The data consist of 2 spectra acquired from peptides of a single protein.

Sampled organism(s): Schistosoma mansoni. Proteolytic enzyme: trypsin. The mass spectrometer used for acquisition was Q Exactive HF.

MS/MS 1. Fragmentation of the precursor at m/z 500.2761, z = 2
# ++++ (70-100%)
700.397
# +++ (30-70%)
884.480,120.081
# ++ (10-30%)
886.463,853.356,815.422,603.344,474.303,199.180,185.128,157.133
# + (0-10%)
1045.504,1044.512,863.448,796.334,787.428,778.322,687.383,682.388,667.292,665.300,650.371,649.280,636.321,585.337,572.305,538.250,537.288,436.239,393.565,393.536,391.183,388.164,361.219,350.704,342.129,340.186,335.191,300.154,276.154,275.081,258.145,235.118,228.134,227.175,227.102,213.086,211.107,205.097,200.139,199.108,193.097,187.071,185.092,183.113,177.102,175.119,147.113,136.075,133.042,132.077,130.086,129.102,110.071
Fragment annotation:
157.133 → a2
175.119 → y1
185.092 → int(DP-CO)
185.128 → b2
187.071 → int(AD)
199.108 → int(PE-CO)
213.086 → int(DP)
227.102 → int(PE)
300.154 → b3
340.186 → int(PEL)
342.129 → int(DPE)
350.704 → y6++
361.219 → y3
474.303 → y4
585.337 → y5-H2O
603.344 → y5
682.388 → y6-H2O
700.397 → y6
815.422 → y7
886.463 → y8
Sequence: LADPELSVR - confident
Probably co-isolated: IILNC[Carbamidomethyl]PHLTTSTK (3+), giving y1 147.113, b2 227.175, y3 335.191, y4 436.239, y5 537.288, y6 650.371, y7 787.428, y8 884.480, y9 1044.512

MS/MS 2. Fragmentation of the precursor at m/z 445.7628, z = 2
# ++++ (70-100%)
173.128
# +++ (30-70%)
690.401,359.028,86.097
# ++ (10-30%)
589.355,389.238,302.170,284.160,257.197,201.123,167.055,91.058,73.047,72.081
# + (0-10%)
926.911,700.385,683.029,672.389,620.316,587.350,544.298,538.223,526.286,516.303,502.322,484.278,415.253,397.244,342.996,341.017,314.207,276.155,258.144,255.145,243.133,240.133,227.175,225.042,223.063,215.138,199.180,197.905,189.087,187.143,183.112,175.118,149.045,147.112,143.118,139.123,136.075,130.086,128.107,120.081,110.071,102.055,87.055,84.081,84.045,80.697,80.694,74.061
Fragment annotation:
74.061 → imm. T
84.045 → imm. E-H2O
84.081 → imm. K-NH3
86.097 → imm. L/I
102.055 → imm. E
130.086 → y1-NH3
147.112 → y1
173.128 → a2
183.112 → b2-H2O
187.143 → int(LT-CO)
189.087 → int(TS)
199.180 → int(LL-CO)
201.123 → b2
215.138 → int(LT)
227.175 → int(LL)
243.133 → int(LE)
258.144 → y2-H2O
276.155 → y2
284.160 → b3-H2O
302.170 → b3
314.207 → int(SLL)
389.238 → y3
415.253 → int(LTSL)
484.278 → b5-H2O
502.322 → y4
589.355 → y5
672.389 → y6-H2O
690.401 → y6
Sequence: SLTSLLEK - confident

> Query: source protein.
TIP120 domain-containing protein (A0A5K4FDT4).